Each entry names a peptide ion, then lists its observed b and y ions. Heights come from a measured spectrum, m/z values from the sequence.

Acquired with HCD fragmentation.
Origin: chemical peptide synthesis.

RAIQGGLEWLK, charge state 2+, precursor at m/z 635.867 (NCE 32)
147.113 43 y1
228.146 1 b2
260.197 30 y2
292.169 1 b6²⁺
341.230 3 b3
348.711 2 b7²⁺
413.233 4 b8²⁺
446.276 19 y3
469.288 5 b4
506.272 8 b9²⁺
526.310 2 b5
562.814 2 b10²⁺
575.319 3 y4
583.331 9 b6
688.403 1 y5
696.415 16 b7
802.446 2 y7
825.458 100 b8
930.504 1 y8
1011.537 51 b9
1043.588 1 y9
1114.625 2 y10
1124.621 30 b10

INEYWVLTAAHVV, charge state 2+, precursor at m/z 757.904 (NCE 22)
217.155 20 y2
228.134 48 b2
354.214 20 y3
357.177 69 b3
425.251 12 y4
496.288 63 y5
520.240 39 b4
597.336 83 y6
644.340 20 y11²⁺
699.364 30 b12²⁺
706.320 44 b5
710.420 99 y7
805.388 54 b6
809.488 82 y8
918.472 19 b7
995.567 100 y9
1158.631 34 y10
1287.673 51 y11

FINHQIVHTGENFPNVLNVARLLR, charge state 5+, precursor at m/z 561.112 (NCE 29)
175.119 7 y1
261.160 4 b2
364.250 1 y6²⁺
375.203 1 b3
421.272 14 y7²⁺
422.266 33 y11³⁺
464.234 2 b12³⁺
471.289 2 y12³⁺
477.814 35 y8²⁺
495.269 3 b8²⁺
512.262 2 b4
527.348 24 y9²⁺
545.793 4 b9²⁺
574.304 2 b10²⁺
584.370 51 y10²⁺
632.896 100 y11²⁺
638.825 15 b11²⁺
640.320 3 b5
695.847 86 b12²⁺
753.404 3 b6
769.381 27 b13²⁺
852.473 4 b7
874.929 5 b15²⁺
876.478 3 b23³⁺
989.532 3 b8

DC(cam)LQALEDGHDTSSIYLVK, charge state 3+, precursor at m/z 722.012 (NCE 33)
147.113 25 y1
246.181 29 y2
276.065 100 b2
359.265 13 y3
389.149 13 b3
517.208 3 b4
522.329 12 y4
581.809 7 y10²⁺
588.245 4 b5
610.320 8 y11²⁺
635.413 1 y5
667.833 11 y12²⁺
732.354 13 y13²⁺
788.896 18 y14²⁺
809.477 7 y7
824.415 35 y15²⁺
888.444 9 y16²⁺
910.524 10 y8
944.986 13 y17²⁺
1025.551 14 y9
1162.610 4 y10
1334.659 6 y12

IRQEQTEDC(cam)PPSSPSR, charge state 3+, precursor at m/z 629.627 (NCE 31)
175.119 1 y1
270.192 3 b2
315.664 15 y6²⁺
328.180 1 b5²⁺
359.204 5 y3
364.190 100 y7²⁺
378.704 5 b6²⁺
398.251 2 b3
443.225 4 b7²⁺
444.206 7 y8²⁺
446.236 5 y4
500.738 8 b8²⁺
527.294 9 b4
533.268 12 y5
580.754 3 b9²⁺
630.321 80 y6
655.352 18 b5
727.373 92 y7
756.400 12 b6
885.442 14 b7
887.395 12 y15²⁺
887.404 12 y8
1000.469 41 b8
1002.431 12 y9
1131.474 1 y10
1160.500 33 b9

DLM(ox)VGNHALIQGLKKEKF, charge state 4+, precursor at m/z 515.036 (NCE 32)
166.086 57 y1
229.118 28 b2
294.181 8 y2
340.211 1 y5²⁺
376.154 15 b3
401.920 1 y10³⁺
423.224 4 y3
425.263 5 y7²⁺
471.286 10 y12³⁺
489.293 6 y8²⁺
509.300 4 y13³⁺
528.307 54 y14³⁺
545.835 9 y9²⁺
551.319 9 y4
561.330 92 y15³⁺
588.654 2 b16³⁺
602.377 16 y10²⁺
610.342 100 y16³⁺
637.895 17 y11²⁺
679.414 8 y5
706.425 11 y12²⁺
763.446 4 y13²⁺
791.957 29 y14²⁺
841.491 10 y15²⁺
849.519 11 y7
977.578 2 y8
1090.662 2 y9

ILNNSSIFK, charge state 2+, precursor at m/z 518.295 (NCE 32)
147.113 7 y1
227.175 22 b2
294.181 15 y2
341.218 2 b3
405.211 1 y7²⁺
407.265 5 y3
461.753 2 y8²⁺
494.297 6 y4
581.329 10 y5
695.372 17 y6
809.415 100 y7
922.499 41 y8

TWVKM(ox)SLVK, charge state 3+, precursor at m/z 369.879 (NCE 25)
147.113 23 y1
180.136 1 y3²⁺
223.652 1 y4²⁺
246.181 11 y2
288.134 27 b2
297.170 1 y5²⁺
331.670 1 b5²⁺
359.265 3 y3
361.217 24 y6²⁺
375.186 1 b6²⁺
387.203 2 b3
410.752 100 y7²⁺
446.297 11 y4
503.791 34 y8²⁺
593.333 27 y5
721.428 18 y6
749.365 2 b6
820.496 4 y7
862.449 1 b7

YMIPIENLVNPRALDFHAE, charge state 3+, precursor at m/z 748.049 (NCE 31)
295.111 100 b2
356.156 15 y3
408.195 5 b3
503.225 22 y4
505.248 1 b4
528.267 2 y9²⁺
585.289 3 y10²⁺
618.252 3 y5
634.823 4 y11²⁺
691.365 3 y12²⁺
748.386 15 y13²⁺
802.373 1 y7
812.908 28 y14²⁺
869.450 11 y15²⁺
870.461 5 b15²⁺
917.976 68 y16²⁺
974.518 9 y17²⁺
1055.527 13 y9
1169.570 13 y10
1268.638 10 y11
1381.722 4 y12
1495.765 3 y13
1624.808 3 y14